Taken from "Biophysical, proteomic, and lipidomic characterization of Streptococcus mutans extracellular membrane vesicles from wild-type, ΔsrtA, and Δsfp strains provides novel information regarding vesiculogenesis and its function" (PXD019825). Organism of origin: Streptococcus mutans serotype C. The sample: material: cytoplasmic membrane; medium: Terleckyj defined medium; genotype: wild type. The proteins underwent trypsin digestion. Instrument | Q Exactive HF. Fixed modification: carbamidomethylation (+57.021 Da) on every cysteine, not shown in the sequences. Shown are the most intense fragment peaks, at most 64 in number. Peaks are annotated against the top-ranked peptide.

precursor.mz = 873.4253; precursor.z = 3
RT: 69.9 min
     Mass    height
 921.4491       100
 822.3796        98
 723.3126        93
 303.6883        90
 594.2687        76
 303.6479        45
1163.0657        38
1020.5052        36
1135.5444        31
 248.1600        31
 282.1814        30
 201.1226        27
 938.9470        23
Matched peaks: 248.1600 = y2, 594.2687 = y6, 723.3126 = y7, 822.3796 = y8, 921.4491 = y9, 1135.5444 = y11, 201.1226 = b2, 282.1814 = b3-H2O
Best candidate: ISVADYDQNKTTFDVVVEGSSDTK, 60%; alternatively ISVANYDQNKTTFDVVVEGSSDTK isolated at M+1, 30%